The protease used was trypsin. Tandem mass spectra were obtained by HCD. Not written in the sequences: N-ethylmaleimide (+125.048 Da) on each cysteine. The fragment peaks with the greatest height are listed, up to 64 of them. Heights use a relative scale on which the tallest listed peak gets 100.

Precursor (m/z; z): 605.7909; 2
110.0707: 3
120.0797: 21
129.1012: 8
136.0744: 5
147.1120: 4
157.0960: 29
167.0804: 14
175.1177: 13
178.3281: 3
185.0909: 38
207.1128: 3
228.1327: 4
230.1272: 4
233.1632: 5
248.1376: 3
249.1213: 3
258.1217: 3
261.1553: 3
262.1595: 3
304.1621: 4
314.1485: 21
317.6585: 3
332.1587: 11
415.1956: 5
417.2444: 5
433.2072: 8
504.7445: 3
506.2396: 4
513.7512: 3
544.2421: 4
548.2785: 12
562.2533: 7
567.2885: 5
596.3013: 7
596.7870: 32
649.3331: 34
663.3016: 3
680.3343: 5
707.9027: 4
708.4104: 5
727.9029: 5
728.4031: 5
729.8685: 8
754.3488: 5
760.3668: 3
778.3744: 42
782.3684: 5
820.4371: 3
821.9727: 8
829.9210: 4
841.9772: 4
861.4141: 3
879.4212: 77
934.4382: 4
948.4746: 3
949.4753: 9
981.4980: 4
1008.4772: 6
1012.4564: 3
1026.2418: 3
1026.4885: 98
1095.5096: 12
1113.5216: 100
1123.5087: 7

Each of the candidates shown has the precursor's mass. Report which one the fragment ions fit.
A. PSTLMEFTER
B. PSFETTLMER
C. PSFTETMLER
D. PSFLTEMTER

The answer is C, PSFTETMLER.

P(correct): 99%
Peaks accounted for: {"175.12": "y1", "304.16": "y2", "417.24": "y3", "548.28": "y4", "649.33": "y5", "778.37": "y6", "879.42": "y7", "1026.49": "y8", "513.75": "y8²⁺", "1113.52": "y9", "185.09": "b2", "332.16": "b3", "433.21": "b4", "562.25": "b5", "663.30": "b6", "760.37": "y6-H2O", "861.41": "y7-H2O", "1008.48": "y8-H2O", "504.74": "y8-H2O²⁺", "1095.51": "y9-H2O", "167.08": "b2-H2O", "314.15": "b3-H2O", "415.20": "b4-H2O", "544.24": "b5-H2O", "157.10": "a2", "596.79": "prec-H2O²⁺", "249.12": "int FT", "120.08": "immonium F"}